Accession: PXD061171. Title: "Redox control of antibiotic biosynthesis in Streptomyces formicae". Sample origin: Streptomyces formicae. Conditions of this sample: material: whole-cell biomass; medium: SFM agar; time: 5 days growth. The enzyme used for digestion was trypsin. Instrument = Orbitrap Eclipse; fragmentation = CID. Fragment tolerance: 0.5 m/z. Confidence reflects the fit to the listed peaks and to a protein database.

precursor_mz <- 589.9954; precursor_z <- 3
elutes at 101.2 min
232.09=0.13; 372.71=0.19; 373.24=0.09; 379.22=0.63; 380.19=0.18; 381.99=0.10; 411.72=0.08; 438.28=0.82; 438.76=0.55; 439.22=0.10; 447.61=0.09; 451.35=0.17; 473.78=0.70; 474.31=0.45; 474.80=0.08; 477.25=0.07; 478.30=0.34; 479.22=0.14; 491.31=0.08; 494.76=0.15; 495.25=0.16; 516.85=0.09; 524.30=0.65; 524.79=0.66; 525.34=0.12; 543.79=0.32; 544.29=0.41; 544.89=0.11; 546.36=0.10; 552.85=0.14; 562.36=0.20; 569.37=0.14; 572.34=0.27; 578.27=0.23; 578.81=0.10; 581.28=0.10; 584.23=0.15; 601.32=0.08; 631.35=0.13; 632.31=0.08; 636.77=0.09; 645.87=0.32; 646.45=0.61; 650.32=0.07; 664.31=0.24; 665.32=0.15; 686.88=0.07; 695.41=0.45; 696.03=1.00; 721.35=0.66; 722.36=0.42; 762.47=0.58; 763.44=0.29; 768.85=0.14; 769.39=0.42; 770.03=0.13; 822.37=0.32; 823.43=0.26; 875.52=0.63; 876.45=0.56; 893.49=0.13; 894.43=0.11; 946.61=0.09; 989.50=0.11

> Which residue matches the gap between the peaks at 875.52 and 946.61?
With a residue mass of 71.04, alanine (A) matches the gap of 71.09.

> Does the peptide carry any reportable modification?
Modified: yes (a TMTpro tag on the N-terminus).

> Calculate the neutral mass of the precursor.
M = (m/z − 1.00728) × 3 = 1766.964 Da.

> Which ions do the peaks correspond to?
y2 232.09 | y3 379.22 | y4 478.30 | y6 664.31 | y7 721.35 | y8 822.37 | y8 2+ 411.72 | y9 893.49 | b1 491.31 | b2 562.36 | b4 762.47 | b5 875.52 | b6 946.61 | b7 2+ 524.79 | b8 2+ 552.85 | b10 2+ 645.87 | b11 2+ 695.41 | b12 2+ 769.39 | y10-NH3 989.50 | b3-H2O 631.35 | b8-H2O 2+ 543.79 | b9-H2O 2+ 601.32 | parent-H2O 3+ 584.23 | y3 isotope 380.19 | y4 isotope 479.22 | b4 isotope 763.44

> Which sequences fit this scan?
(tmtpro)-WASLLATGDAVFGR, 0.99

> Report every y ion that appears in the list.
y2, y3, y4, y6, y7, y8 and y9.

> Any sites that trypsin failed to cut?
The peptide contains none.